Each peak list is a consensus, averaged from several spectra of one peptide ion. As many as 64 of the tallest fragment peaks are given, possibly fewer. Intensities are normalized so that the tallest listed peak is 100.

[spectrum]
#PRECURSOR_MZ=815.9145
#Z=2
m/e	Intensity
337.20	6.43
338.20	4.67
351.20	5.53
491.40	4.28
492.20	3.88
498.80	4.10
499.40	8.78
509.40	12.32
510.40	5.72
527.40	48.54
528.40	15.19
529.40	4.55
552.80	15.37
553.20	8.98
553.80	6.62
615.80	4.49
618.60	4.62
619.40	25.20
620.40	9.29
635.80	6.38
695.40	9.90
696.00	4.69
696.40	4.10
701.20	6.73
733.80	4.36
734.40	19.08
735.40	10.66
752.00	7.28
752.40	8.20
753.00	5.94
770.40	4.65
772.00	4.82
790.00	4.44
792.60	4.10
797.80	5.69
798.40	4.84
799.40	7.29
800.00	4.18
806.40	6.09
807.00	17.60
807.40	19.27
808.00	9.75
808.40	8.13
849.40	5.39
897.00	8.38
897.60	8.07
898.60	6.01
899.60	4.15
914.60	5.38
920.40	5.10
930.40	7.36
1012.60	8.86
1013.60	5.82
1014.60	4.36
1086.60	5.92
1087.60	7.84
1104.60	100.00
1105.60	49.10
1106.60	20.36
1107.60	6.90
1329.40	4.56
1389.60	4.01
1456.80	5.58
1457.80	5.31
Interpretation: KILGDPSADDMANKR, 0.99
Theoretical neutral mass: 1629.8145 Da; Share of listed intensity explained: 61%; Bond coverage: 8 of 14; Residues whose order the peaks leave open: L3-D5, P6-S7, M11-K14
Ion assignments:
a(5) 499.40
b(5)-H2O 509.40
b(5) 527.40
b(5) isotope 528.40
y(10)++ 552.80
y(5) 619.40
y(5) isotope 620.40
y(13)++ 695.40
y(6) 734.40
y(6) isotope 735.40
y(14)++ 752.00
parent-H2O++ 807.00
y(7) 849.40
b(9) 897.60
y(8) 920.40
b(10) 1012.60
b(10) isotope 1013.60
y(10)-H2O 1086.60
y(10)-NH3 1087.60
y(10) 1104.60
y(10) isotope 1105.60
b(14) 1456.80
b(14) isotope 1457.80

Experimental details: In terms of species, the sample is from Danio rerio. Fragmented by CID. The fragment scans are low resolution (about ±0.5 m/z).